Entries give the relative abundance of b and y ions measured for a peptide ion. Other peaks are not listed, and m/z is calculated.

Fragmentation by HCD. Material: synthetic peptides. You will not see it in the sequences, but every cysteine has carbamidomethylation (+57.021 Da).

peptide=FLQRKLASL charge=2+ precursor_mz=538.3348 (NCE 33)
'132.102': 260 y1 / '219.134': 730 y2 / '261.160': 290 b2 / '290.171': 80 y3 / '337.211': 40 b5++ / '389.218': 30 b3
'393.753': 390 b6++ / '408.259': 220 y7++ / '429.271': 590 b7++ / '464.801': 450 y8++ / '472.787': 400 b8++ / '531.350': 70 y5
'545.319': 140 b4 / '673.414': 540 b5 / '687.451': 220 y6 / '786.498': 530 b6 / '815.510': 1000 y7 / '857.536': 570 b7
'928.594': 170 y8 / '944.568': 90 b8

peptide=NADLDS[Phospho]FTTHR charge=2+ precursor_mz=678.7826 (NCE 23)
'175.119': 140 y1 / '186.087': 360 b2 / '301.114': 200 b3 / '312.178': 110 y2 / '413.226': 170 y3 / '414.198': 140 b4
'514.273': 100 y4 / '528.729': 230 y8++ / '529.225': 250 b5 / '586.243': 1000 y9++ / '621.761': 500 y10++ / '828.340': 260 y6
'943.367': 240 y7 / '1056.451': 210 y8 / '1171.478': 270 y9

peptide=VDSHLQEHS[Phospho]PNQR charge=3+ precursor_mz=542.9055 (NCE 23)
'175.119': 53 y1 / '215.103': 263 b2 / '257.640': 53 y4++ / '302.135': 79 b3 / '409.669': 184 y6++ / '439.194': 132 b4
'473.723': 237 b8++ / '514.273': 869 y4 / '538.219': 184 y8++ / '552.278': 158 b5 / '557.222': 790 b9++ / '594.761': 421 y9++
'662.770': 53 b11++ / '663.291': 237 y10++ / '680.336': 53 b6 / '681.272': 211 y5 / '706.807': 1000 y11++ / '726.799': 79 b12++
'764.320': 684 y12++ / '809.379': 105 b7

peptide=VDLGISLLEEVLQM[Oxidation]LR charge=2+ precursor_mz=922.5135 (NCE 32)
'175.119': 322 y1 / '215.103': 274 b2 / '288.203': 202 y2 / '328.187': 238 b3 / '385.208': 905 b4 / '435.238': 310 y3
'498.292': 238 b5 / '563.297': 583 y4 / '585.324': 202 b6 / '676.381': 583 y5 / '698.408': 190 b7 / '775.449': 369 y6
'811.492': 60 b8 / '904.492': 488 y7 / '940.535': 48 b9 / '1033.535': 929 y8 / '1069.578': 48 b10 / '1146.619': 857 y9
'1168.646': 24 b11 / '1259.703': 369 y10 / '1346.735': 1000 y11 / '1459.819': 95 y12 / '1516.840': 119 y13 / '1629.924': 12 y14

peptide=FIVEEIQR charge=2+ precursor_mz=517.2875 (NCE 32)
'175.119': 50 y1 / '261.160': 210 b2 / '303.178': 20 y2 / '360.228': 10 b3 / '416.262': 70 y3 / '545.304': 170 y4
'674.347': 370 y5 / '773.415': 1000 y6 / '886.499': 70 y7

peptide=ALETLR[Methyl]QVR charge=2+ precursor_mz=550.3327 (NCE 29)
'175.119': 790 y1 / '185.128': 480 b2 / '274.187': 60 y2 / '314.171': 70 b3 / '393.751': 1000 y6++ / '402.246': 170 y3
'413.743': 40 b7++ / '415.219': 70 b4 / '458.272': 160 y7++ / '463.277': 30 b8++ / '698.420': 70 b6 / '826.478': 140 b7
'925.547': 670 b8

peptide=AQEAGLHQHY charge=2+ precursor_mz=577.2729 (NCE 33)
'182.081': 100 y1 / '200.103': 1000 b2 / '319.140': 340 y2 / '329.146': 380 b3 / '377.685': 50 y6++ / '400.183': 50 b4
'413.204': 100 y7++ / '447.199': 170 y3 / '477.725': 100 y8++ / '486.736': 70 b9++ / '541.754': 60 y9++ / '570.288': 20 b6
'584.258': 430 y4 / '697.342': 100 y5 / '707.347': 80 b7 / '754.363': 520 y6 / '825.400': 660 y7 / '835.406': 40 b8
'954.443': 860 y8 / '972.465': 20 b9

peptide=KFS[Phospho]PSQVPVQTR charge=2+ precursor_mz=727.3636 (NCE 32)
'175.119': 110 y1 / '276.171': 220 b2 / '404.225': 50 y3 / '443.169': 40 b3 / '600.346': 590 y5 / '699.415': 180 y6
'827.473': 110 y7 / '854.381': 40 b7 / '914.505': 60 y8 / '1011.558': 1000 y9 / '1178.561': 50 b10